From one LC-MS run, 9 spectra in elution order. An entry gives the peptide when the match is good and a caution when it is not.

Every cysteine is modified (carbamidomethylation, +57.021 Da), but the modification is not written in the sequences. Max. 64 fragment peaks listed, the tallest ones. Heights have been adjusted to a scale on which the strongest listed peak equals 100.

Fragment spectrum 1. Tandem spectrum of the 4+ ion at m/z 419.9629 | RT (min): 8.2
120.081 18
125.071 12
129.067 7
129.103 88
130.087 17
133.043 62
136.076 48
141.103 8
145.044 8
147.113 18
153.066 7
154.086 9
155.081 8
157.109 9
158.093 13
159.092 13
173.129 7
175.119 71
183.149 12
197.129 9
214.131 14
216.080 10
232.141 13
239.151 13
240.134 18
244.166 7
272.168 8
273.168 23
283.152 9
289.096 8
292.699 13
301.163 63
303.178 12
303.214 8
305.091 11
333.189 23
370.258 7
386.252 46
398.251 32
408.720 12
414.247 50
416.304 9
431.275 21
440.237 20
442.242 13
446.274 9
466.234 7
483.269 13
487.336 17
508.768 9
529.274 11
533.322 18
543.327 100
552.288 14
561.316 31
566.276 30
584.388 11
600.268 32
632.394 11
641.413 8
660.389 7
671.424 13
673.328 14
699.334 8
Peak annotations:
mz,ion
175.119,y1 +R
232.141,y2 +G
333.189,y3 +T
446.274,y4 +I
543.327,y5 +P
272.168,y5 2+
671.424,y6 +K
508.768,y9 2+ +GCQ
552.288,y10 2+ +S
214.131,b2 +RG
301.163,b3 +S
414.247,b4 +L
157.109,y1-H2O
158.093,y1-NH3
283.152,b3-H2O
273.168,a3
386.252,a4
305.091,internal CSG
133.043,Imm-C(cam)
Top candidate: RGSLCSGCQKPITGR (0.99)
Monoisotopic mass: 1675.8246 Da | Cleavages seen: 11 of 14 | From protein: Paxillin (PXN, P49023) | Location: 531-545 | Precursor neutral mass: 1675.822 Da
Probable co-eluting peptide: RLGDSSGPALKR (3+, m/z 419.57): y2 303.214, b4 442.242, y4 487.336, b5 529.274, y5 584.388, y6 641.413, b7 673.328

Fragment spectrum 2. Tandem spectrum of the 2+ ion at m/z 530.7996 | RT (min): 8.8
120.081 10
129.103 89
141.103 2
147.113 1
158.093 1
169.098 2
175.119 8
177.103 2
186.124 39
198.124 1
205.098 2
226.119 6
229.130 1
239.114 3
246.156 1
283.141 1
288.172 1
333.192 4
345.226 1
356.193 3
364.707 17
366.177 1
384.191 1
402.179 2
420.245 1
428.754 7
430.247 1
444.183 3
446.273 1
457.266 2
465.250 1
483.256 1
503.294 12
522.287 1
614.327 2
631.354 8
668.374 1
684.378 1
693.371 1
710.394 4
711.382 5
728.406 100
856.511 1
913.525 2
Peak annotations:
mz,ion
175.119,y1 +R
246.156,y2 +A
333.192,y3 +S
728.406,b6
364.707,b6 2+
158.093,y1-NH3
229.130,y2-NH3
710.394,b6-H2O
711.382,b6-NH3
356.193,b6-NH3 2+
522.287,precursor-NH3 2+
Top candidate: SLQDKRSAR (0.30); alternatively something unlisted (0.70)
Precursor neutral mass: 1059.585 Da

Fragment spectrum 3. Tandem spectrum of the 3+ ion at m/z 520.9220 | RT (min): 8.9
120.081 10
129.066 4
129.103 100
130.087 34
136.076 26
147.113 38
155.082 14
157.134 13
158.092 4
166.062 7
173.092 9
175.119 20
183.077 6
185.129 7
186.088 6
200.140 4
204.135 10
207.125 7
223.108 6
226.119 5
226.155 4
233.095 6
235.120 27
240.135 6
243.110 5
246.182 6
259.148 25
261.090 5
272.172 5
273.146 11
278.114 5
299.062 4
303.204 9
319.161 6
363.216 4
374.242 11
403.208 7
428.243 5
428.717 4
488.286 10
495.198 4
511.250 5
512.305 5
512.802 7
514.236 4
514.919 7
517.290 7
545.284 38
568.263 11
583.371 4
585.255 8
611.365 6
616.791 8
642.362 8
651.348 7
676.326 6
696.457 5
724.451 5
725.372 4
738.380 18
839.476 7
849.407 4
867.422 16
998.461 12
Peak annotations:
mz,ion
147.113,y1 +K
246.182,y2 +V
303.204,y3 +G
374.242,y4 +A
488.286,y5 +N
651.348,y6 +Y
738.380,y7 +S
867.422,y8 +E
998.461,y9 +M
568.263,y10 2+ +H
616.791,y11 2+ +P
129.103,y1-H2O
130.087,y1-NH3
849.407,y8-H2O
183.077,b2-H2O
545.284,b5-H2O
273.146,b5-H2O 2+
676.326,b6-H2O
585.255,b10-H2O 2+
173.092,a2
514.919,precursor-H2O 3+
129.066,internal AG
158.092,internal NA-CO
186.088,internal NA
200.140,internal AK
207.125,internal PH-CO
226.155,internal KP
233.095,internal ME-CO
235.120,internal PH
243.110,internal NAG
261.090,internal ME
278.114,internal YN
363.216,internal KPH
136.076,Imm-Y
Top candidate: EAKPHMESYNAGVK (0.99)
Monoisotopic mass: 1559.7402 Da | Cleavages seen: 11 of 13 | From protein: Prolyl 3-hydroxylase 2 (P3H2, Q8IVL5) | Location: 206-219 | Precursor neutral mass: 1559.744 Da

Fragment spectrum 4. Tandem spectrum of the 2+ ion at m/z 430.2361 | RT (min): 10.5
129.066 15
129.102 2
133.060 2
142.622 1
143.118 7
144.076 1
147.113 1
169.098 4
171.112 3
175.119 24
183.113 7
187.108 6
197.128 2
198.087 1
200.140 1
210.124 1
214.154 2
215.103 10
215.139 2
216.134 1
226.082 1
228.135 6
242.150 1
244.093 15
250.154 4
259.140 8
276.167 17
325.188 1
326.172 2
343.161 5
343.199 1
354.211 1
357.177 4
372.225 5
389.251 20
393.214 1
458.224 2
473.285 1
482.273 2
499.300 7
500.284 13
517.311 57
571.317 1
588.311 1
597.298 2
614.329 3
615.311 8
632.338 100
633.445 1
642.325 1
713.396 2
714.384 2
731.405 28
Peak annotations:
mz,ion
175.119,y1 +R
276.167,y2 +T
389.251,y3 +L
517.311,y4 +Q
632.338,y5 +D
731.405,y6 +V
129.066,b2 +GA
228.135,b3 +V
343.161,b4 +D
259.140,y2-NH3
372.225,y3-NH3
499.300,y4-H2O
500.284,y4-NH3
250.154,y4-H2O 2+
614.329,y5-H2O
615.311,y5-NH3
713.396,y6-H2O
714.384,y6-NH3
393.214,y7-NH3 2+
210.124,b3-H2O
200.140,a3
143.118,internal AV-CO
171.112,internal AV
187.108,internal VD-CO
197.128,internal LT-H2O
214.154,internal QL-CO
215.103,internal VD
215.139,internal LT
242.150,internal QL
244.093,internal DQ
325.188,internal QLT-H2O
343.199,internal QLT
357.177,internal DQL
458.224,internal DQLT
Top candidate: GAVDQLTR (0.99)
Monoisotopic mass: 858.4559 Da | Cleavages seen: 6 of 7 | From protein: Plasminogen activator inhibitor 1 (SERPINE1, P05121) | Location: 178-185 | Precursor neutral mass: 858.458 Da

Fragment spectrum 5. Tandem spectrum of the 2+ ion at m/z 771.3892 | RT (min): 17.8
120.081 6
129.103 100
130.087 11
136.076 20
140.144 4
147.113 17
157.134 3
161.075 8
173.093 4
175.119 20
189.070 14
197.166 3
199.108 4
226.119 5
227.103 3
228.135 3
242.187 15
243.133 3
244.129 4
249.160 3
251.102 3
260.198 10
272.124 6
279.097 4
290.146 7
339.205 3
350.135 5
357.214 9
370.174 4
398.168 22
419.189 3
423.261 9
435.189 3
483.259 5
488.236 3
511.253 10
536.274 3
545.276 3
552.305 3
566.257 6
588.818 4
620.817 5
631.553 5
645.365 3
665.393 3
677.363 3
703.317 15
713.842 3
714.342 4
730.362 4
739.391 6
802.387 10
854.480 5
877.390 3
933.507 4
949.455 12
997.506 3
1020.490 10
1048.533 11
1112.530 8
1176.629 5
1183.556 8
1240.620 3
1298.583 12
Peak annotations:
mz,ion
147.113,y1 +K
260.198,y2 +L
423.261,y3 +Y
552.305,y4 +E
665.393,y5 +L
997.506,y8 +NAM(+15.99)
1112.530,y9 +D
1240.620,y10 +K
620.817,y10 2+
677.363,y11 2+ +L
189.070,b2 +GM
545.276,b5 +LKD
730.362,b7 +NA
877.390,b8 +M(+15.99)
129.103,y1-H2O
130.087,y1-NH3
933.507,y8-CH4SO
1048.533,y9-CH4SO
1176.629,y10-CH4SO
588.818,y10-CH4SO 2+
645.365,y11-CH4SO 2+
161.075,a2
739.391,precursor-CH4SO 2+
136.076,Imm-Y
Top candidate: GMLKDNAM(+15.99)LEYLK (0.99)
Monoisotopic mass: 1540.7629 Da | Cleavages seen: 10 of 12 | From protein: Ezrin (EZR, P15311) | Location: 181-193 | Precursor neutral mass: 1540.764 Da
Probable co-eluting peptide: LKDYAFVHFEDR (2+, m/z 770.39): y1 175.119, b2 242.187, y2 290.146, b3 357.214, y3 419.189, y4 566.257, y5 703.317, y6 802.387, y7 949.455, y8 1020.490, y9 1183.556, y10 1298.583

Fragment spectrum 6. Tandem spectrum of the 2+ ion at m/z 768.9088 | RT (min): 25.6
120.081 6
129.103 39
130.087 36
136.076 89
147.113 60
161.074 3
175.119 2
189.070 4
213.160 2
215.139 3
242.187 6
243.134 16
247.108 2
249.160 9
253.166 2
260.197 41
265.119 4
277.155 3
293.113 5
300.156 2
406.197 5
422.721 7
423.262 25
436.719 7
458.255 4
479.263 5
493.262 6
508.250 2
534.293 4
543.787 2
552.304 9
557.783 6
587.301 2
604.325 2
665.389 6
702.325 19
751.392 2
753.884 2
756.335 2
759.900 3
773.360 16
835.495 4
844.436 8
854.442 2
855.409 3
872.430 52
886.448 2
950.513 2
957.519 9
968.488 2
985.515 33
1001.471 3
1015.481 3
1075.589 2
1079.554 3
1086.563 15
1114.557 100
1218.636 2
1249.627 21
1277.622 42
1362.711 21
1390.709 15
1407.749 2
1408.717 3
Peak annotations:
mz,ion
147.113,y1 +K
260.197,y2 +L
423.262,y3 +Y
552.304,y4 +E
665.389,y5 +L
835.495,y7 +AV
950.513,y8 +D
1079.554,y9 +E
189.070,b2 +GM
458.255,b4 +LR
587.301,b5 +E
702.325,b6 +D
773.360,b7 +A
872.430,b8 +V
436.719,b8 2+
985.515,b9 +L
493.262,b9 2+
1114.557,b10 +E
557.783,b10 2+
1277.622,b11 +Y
1390.709,b12 +L
129.103,y1-H2O
130.087,y1-NH3
242.187,y2-H2O
534.293,y4-H2O
1218.636,y10-NH3
756.335,b7-NH3
855.409,b8-NH3
968.488,b9-NH3
161.074,a2
844.436,a8
957.519,a9
1086.563,a10
1249.627,a11
1362.711,a12
759.900,precursor-H2O 2+
213.160,internal VL
215.139,internal LE-CO
243.134,internal LE
249.160,internal YL-CO
265.119,internal EY-CO
277.155,internal YL
293.113,internal EY
406.197,internal LEY
136.076,Imm-Y
Top candidate: GMLREDAVLEYLK (0.99)
Monoisotopic mass: 1535.8018 Da | Cleavages seen: 10 of 12 | From protein: Moesin (MSN, P26038) | Location: 181-193 | Precursor neutral mass: 1535.803 Da

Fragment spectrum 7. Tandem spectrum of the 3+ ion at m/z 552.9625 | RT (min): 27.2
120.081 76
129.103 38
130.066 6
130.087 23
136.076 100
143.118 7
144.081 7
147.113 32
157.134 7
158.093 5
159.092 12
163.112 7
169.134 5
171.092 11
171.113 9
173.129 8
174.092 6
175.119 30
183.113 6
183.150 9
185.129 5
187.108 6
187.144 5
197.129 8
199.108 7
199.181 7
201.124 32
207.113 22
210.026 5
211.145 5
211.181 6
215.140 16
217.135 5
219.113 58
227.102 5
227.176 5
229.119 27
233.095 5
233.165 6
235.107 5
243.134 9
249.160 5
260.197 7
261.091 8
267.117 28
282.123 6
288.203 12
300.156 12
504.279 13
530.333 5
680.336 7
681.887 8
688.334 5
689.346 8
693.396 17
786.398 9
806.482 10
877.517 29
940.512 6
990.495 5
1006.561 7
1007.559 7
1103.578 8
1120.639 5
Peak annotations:
mz,ion
147.113,y1 +K
260.197,y2 +I
1007.559,y8
504.279,y8 2+
1120.639,y9 +L
681.887,y11 2+ +EL
129.103,y1-H2O
130.087,y1-NH3
267.117,a2
136.076,Imm-Y
Top candidate: YMELLALRDEYIK (0.90)
Monoisotopic mass: 1655.8593 Da | Cleavages seen: 5 of 12 | From protein: Myotubularin (MTM1, Q13496) | Location: 557-569 | Precursor neutral mass: 1655.866 Da

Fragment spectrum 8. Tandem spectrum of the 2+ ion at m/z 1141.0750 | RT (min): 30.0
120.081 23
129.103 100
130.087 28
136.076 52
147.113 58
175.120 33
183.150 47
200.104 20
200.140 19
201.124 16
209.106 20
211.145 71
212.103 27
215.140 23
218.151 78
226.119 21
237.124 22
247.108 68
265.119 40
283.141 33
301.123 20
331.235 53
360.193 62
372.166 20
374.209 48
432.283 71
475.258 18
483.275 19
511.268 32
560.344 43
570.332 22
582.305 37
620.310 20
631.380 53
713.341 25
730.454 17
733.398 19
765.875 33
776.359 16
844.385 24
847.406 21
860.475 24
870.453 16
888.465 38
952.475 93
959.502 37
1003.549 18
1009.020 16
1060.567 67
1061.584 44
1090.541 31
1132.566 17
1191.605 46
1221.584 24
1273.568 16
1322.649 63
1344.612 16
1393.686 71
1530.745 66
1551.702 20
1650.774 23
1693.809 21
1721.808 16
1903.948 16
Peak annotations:
mz,ion
147.113,y1 +K
218.151,y2 +A
331.235,y3 +L
432.283,y4 +T
560.344,y5 +Q
631.380,y6 +A
730.454,y7 +V
1003.549,y10 +GSE
1060.567,y11 +G
1191.605,y12 +M
1322.649,y13 +M
1393.686,y14 +A
1530.745,y15 +H
765.875,y15 2+
1693.809,y16 +Y
847.406,y16 2+
1903.948,y18 +PL
952.475,y18 2+
1009.020,y19 2+ +L
265.119,b2 +YT
475.258,b4 +LP
888.465,b7 +LYH
959.502,b8 +A
1090.541,b9 +M
1221.584,b10 +M
1551.702,b14
776.359,b14 2+
1650.774,b15 +V
1721.808,b16 +A
129.103,y1-H2O
130.087,y1-NH3
200.140,y2-H2O
201.124,y2-NH3
247.108,b2-H2O
360.193,b3-H2O
570.332,b5-H2O
733.398,b6-H2O
870.453,b7-H2O
237.124,a2
860.475,a7
1132.566,precursor-NH3 2+
183.150,internal LP-CO
200.104,internal AQ
209.106,internal HA
211.145,internal LP
215.140,internal TL
372.166,internal YHA
374.209,internal PLY
511.268,internal PLYH
582.305,internal PLYHA
713.341,internal PLYHAM
136.076,Imm-Y
Top candidate: YTLPLYHAMMGGSEVAQTLAK (0.99)
Monoisotopic mass: 2280.1283 Da | Cleavages seen: 17 of 20 | From protein: Aminopeptidase B (RNPEP, Q9H4A4) | Location: 603-623 | Precursor neutral mass: 2280.135 Da

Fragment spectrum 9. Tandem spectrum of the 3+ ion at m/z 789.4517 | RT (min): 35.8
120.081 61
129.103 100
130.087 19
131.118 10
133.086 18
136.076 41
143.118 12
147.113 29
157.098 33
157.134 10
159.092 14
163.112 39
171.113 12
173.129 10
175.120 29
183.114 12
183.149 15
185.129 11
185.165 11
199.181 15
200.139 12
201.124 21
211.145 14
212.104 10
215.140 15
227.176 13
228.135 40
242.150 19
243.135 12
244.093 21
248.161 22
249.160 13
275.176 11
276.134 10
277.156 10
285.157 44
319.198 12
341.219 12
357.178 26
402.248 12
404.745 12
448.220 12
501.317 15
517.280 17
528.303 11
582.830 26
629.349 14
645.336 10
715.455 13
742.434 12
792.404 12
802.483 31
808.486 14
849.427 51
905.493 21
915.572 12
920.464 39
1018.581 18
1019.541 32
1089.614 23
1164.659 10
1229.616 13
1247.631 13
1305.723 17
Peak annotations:
mz,ion
147.113,y1 +K
528.303,y4 +HML
629.349,y5 +T
742.434,y6 +L
905.493,y7 +Y
1018.581,y8 +L
1089.614,y9 +A
808.486,b7
404.745,b7 2+
1164.659,b10 +LEN
582.830,b10 2+
129.103,y1-H2O
130.087,y1-NH3
136.076,Imm-Y
Top candidate: KRPNQALLENIALYLTHMLK (0.90)
Monoisotopic mass: 2365.3304 Da | Cleavages seen: 9 of 19 | From protein: Cysteine--tRNA ligase, cytoplasmic (CARS1, P49589) | Location: 537-556 | Precursor neutral mass: 2365.333 Da

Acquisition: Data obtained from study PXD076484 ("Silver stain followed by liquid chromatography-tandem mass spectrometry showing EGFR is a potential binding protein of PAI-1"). Sampled organism(s): Homo sapiens. Experimental condition: strain: Panc-1; material: pancreatic ductal adenocarcinoma cells; treatment: pull-down with bait Flag-PAI-1; extract: anti-Flag immunoprecipitate. Digested with trypsin. Spectra from Q Exactive Plus, fragmentation method HCD.